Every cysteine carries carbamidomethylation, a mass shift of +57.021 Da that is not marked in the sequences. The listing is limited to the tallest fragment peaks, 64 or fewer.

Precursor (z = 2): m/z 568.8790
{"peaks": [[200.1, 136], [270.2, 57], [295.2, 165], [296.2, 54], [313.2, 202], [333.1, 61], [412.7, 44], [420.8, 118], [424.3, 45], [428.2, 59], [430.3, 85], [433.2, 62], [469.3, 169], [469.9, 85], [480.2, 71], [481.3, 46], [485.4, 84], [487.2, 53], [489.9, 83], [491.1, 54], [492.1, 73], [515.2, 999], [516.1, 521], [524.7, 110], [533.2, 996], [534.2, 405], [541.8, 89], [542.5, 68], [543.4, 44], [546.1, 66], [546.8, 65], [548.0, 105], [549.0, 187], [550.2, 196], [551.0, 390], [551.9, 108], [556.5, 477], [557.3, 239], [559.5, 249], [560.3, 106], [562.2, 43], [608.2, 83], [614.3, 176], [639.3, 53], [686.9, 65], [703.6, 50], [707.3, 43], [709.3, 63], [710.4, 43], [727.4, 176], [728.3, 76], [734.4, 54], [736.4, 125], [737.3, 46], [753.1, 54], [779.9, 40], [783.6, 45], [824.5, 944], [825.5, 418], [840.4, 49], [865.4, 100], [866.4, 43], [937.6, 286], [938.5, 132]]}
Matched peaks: 430.3 (y4); 727.4 (y7 +ALL); 824.5 (y8 +P); 937.6 (y9 +L); 469.3 (y9²⁺); 533.2 (y10²⁺ +K); 200.1 (b2 +AK); 313.2 (b3 +L); 481.3 (b5 +PA); 639.3 (y6-NH3); 295.2 (b3-H2O); 728.3 (y7+i); 825.5 (y8+i); 938.5 (y9+i)
Assignment: AKLPALLALAR (confidence 99%)
Modifications: none
Calculated monoisotopic mass: 1135.7441 Da
Precursor error: -0.6 ppm
Matched intensity: 37%
Bond coverage: 6 of 10
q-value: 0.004
Neutral mass: 1135.743 Da
Order not fixed by the main ion series: A8-R11

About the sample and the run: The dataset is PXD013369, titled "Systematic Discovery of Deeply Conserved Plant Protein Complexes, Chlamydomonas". Sample from Chlamydomonas reinhardtii. The sample: run type: fraction series; strain: UTEX 2337 (cell wall-less); material: whole cells; extract: nuclear extract (CelLytic PN kit); method: size exclusion fractionation (BioSep-SEC-s4000), Orbitrap Fusion; fraction: 14. Enzymatic digestion was performed using trypsin. Fragment tolerance: 0.5 m/z.